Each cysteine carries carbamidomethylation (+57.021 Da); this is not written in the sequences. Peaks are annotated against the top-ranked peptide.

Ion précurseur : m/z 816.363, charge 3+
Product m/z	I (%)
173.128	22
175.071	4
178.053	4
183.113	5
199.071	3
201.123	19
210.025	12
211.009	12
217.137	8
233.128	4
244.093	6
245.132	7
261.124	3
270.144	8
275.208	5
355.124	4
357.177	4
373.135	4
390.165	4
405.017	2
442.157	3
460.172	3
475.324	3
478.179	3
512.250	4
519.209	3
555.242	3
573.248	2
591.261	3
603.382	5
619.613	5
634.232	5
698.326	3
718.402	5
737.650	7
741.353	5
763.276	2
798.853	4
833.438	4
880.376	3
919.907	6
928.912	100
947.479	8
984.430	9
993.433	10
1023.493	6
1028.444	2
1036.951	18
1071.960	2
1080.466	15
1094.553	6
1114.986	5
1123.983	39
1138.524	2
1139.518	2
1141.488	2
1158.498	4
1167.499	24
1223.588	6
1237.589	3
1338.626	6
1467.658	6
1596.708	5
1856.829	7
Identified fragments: 275.208 (y_2), 475.324 (y_4), 603.382 (y_5), 718.402 (y_6), 833.438 (y_7), 947.479 (y_8), 1094.553 (y_9), 1223.588 (y_10), 1338.626 (y_11), 1467.658 (y_12), 1596.708 (y_13), 798.853 (y_13(2+)), 1856.829 (y_15), 928.912 (y_15(2+)), 993.433 (y_16(2+)), 1036.951 (y_17(2+)), 1080.466 (y_18(2+)), 1123.983 (y_19(2+)), 1167.499 (y_20(2+)), 201.123 (b_2), 591.261 (b_6), 919.907 (y_15-H2O(2+)), 984.430 (y_16-H2O(2+)), 1028.444 (y_17-NH3(2+)), 1071.960 (y_18-NH3(2+)), 1114.986 (y_19-H2O(2+)), 1158.498 (y_20-H2O(2+)), 183.113 (b_2-H2O), 270.144 (b_3-H2O), 357.177 (b_4-H2O), 573.248 (b_6-H2O), 173.128 (a_2), 175.071 (internal-SS), 233.128 (internal-PY-CO), 244.093 (internal-DQ), 261.124 (internal-PY), 390.165 (internal-EPY), 519.209 (internal-EPYE), 634.232 (internal-PYEED), 763.276 (internal-PYEEDE)
Peptide: LSSSSEPYEEDEFNDDQSIKK
Estimated confidence: 0.99
Calculated monoisotopic mass: 2446.0660 Da; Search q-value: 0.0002; Species: Homo sapiens

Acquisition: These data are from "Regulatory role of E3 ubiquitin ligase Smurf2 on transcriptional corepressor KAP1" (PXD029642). Sample species: Homo sapiens. Conditions of this sample: strain: HEK293T; material: cells; genotype: FLAG-KAP1 overexpression. The proteins were cleaved with trypsin. Run on Q Exactive, fragmented with HCD.